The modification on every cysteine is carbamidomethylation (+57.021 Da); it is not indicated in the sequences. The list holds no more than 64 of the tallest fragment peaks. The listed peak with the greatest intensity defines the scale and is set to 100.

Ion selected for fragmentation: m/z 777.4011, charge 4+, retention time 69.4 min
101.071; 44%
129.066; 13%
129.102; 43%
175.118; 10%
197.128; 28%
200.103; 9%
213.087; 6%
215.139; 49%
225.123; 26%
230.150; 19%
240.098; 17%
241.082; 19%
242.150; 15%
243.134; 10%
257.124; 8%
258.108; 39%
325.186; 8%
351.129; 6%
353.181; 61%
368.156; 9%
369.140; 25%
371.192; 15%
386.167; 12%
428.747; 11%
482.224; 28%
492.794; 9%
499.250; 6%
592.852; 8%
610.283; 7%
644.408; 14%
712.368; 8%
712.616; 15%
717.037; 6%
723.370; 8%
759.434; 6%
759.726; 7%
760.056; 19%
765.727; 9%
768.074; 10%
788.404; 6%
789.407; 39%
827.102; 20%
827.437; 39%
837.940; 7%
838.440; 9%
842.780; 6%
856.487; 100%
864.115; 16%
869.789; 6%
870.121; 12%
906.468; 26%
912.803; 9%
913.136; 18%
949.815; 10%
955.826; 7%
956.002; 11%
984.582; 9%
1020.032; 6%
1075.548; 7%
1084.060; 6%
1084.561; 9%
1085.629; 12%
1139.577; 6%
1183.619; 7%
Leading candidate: ELQEQLAQQQVHVEM(+15.99)DVTKPDLTAALR (99%)
Theoretical neutral mass: 3105.5765 Da | Error: -0.4 ppm | Explained intensity: 76% | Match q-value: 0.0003
Fragment ions:
101.071; 44% imm Q
129.066; 13% n/a
129.102; 43% n/a
175.118; 10% y1
197.128; 28% n/a
200.103; 9% internal-AQ
213.087; 6% internal-PD
215.139; 49% a2
225.123; 26% b2-H2O
230.150; 19% internal-TK
240.098; 17% internal-QE-H2O
241.082; 19% n/a
242.150; 15% internal-LQ
243.134; 10% b2
257.124; 8% internal-QQ
258.108; 39% internal-QE
325.186; 8% n/a
351.129; 6% n/a
353.181; 61% b3-H2O
368.156; 9% internal-QEQ-H2O
369.140; 25% n/a
371.192; 15% b3
386.167; 12% internal-QEQ
428.747; 11% y8^2+
482.224; 28% b4-H2O
492.794; 9% y9^2+
499.250; 6% internal-LQEQ
592.852; 8% y11^2+
610.283; 7% b5-H2O
644.408; 14% y6
712.368; 8% n/a
712.616; 15% n/a
717.037; 6% n/a
723.370; 8% b6-H2O
759.434; 6% y7
759.726; 7% n/a
760.056; 19% n/a
765.727; 9% y20^3+
768.074; 10% n/a
788.404; 6% y14^2+
789.407; 39% y21^3+
827.102; 20% y22^3+
827.437; 39% y22^3+ isotope
837.940; 7% y15^2+
838.440; 9% y15^2+ isotope
842.780; 6% n/a
856.487; 100% y8
864.115; 16% n/a
869.789; 6% y23^3+
870.121; 12% y23^3+ isotope
906.468; 26% y16^2+
912.803; 9% y24^3+
913.136; 18% y24^3+ isotope
949.815; 10% n/a
955.826; 7% n/a
956.002; 11% y17^2+
984.582; 9% y9
1020.032; 6% y18^2+
1075.548; 7% y19-NH3^2+
1084.060; 6% y19^2+
1084.561; 9% y19^2+ isotope
1085.629; 12% y10
1139.577; 6% y20-NH3^2+
1183.619; 7% n/a

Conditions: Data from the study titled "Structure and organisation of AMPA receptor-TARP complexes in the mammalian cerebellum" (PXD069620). The sample analysed here came from Sus scrofa domesticus. The sample: material: cerebellar synaptosome AMPA receptor complexes; treatment: GluA4 nanobody (Nb74) pull-down. The peptides result from digestion with trypsin. Instrument: Q Exactive Plus (fragmentation by HCD).